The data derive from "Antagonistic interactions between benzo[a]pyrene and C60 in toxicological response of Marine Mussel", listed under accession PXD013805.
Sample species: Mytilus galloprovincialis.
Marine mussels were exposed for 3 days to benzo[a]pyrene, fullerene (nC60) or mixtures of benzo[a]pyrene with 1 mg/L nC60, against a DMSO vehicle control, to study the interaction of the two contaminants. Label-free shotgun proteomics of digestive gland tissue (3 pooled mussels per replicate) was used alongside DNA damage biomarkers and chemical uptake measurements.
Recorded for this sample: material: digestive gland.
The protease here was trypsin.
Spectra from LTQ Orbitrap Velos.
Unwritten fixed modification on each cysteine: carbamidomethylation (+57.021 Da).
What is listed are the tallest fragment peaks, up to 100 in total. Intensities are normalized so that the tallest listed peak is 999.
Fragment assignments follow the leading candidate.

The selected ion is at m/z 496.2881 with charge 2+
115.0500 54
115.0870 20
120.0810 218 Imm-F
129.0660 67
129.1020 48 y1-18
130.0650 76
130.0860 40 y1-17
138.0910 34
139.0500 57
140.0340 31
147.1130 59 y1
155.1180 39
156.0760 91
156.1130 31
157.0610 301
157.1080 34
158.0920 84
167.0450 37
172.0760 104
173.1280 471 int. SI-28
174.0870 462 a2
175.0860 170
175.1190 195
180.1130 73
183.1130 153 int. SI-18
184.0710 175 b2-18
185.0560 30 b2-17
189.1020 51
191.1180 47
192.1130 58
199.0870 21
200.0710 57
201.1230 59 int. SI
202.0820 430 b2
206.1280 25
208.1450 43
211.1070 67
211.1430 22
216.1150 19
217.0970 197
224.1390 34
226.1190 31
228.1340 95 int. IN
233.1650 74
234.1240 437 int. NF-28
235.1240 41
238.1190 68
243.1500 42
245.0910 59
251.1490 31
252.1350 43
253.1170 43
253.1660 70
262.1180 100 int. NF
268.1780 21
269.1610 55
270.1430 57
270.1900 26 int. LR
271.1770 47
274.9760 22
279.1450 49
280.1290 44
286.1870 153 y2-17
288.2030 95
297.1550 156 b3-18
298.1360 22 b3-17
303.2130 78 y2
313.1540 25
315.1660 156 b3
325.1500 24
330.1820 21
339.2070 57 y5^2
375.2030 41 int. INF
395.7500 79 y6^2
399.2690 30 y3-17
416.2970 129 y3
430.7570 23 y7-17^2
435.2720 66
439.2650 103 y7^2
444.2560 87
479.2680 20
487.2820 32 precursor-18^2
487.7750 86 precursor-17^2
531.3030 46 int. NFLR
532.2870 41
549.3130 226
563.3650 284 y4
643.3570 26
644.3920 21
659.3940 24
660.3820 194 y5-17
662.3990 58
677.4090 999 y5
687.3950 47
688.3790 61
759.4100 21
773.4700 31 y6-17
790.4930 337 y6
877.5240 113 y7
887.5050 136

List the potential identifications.
NSINFLRK
Assignment confidence: near certain, 99%
Alternative assignments: none found

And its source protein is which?
Chitinase (MGAL_10B011219, A0A8B6E560), residues 385 to 392.

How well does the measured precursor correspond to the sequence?
The error is +0.6 ppm relative to the theoretical m/z of 496.2878.

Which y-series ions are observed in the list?
y1, y2, y3, y4, y5, y6 and y7.